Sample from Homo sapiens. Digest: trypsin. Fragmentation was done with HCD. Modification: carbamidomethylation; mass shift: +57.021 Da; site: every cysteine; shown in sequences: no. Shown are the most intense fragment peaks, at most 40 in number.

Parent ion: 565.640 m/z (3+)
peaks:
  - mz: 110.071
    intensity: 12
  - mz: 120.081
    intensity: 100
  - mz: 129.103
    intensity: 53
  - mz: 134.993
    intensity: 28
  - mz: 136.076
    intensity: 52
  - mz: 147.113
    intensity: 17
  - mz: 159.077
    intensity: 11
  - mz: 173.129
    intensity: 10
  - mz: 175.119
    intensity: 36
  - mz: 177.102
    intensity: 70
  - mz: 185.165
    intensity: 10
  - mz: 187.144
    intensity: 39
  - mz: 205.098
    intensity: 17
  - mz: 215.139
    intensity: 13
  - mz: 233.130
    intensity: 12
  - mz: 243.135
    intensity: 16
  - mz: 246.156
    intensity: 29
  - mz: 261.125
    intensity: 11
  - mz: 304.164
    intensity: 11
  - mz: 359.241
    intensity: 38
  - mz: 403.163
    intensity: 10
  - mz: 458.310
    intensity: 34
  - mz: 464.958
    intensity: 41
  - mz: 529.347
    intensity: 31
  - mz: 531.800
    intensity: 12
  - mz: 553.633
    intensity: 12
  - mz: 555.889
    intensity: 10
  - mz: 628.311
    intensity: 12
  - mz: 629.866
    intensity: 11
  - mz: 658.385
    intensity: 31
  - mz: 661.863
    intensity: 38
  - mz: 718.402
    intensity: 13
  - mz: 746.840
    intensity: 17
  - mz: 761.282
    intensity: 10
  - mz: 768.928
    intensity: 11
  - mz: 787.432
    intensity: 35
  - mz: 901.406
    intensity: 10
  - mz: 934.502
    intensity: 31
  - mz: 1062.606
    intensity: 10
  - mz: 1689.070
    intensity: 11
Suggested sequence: GTTLM[Oxidation]IKFEEAVIAR
P(correct): 90%
Modified residues: oxidation on M5 | Elemental formula: C75H127N19O23S | Share of listed intensity explained: 54% | Cleavages seen: 12 of 14 | From protein: Trafficking protein particle complex subunit 5 (TRAPPC5, Q8IUR0)
Fragment matches: 120.081 = F immonium, 159.077 = b2, 175.119 = y1, 187.144 = TL-CO internal, 215.139 = TL internal, 246.156 = y2, 359.241 = y3, 458.310 = y4, 529.347 = y5, 531.800 = y9^2, 629.866 = y11-CH4SO^2, 658.385 = y6, 661.863 = y11^2, 718.402 = y12^2, 768.928 = y13^2, 787.432 = y7, 934.502 = y8, 1062.606 = y9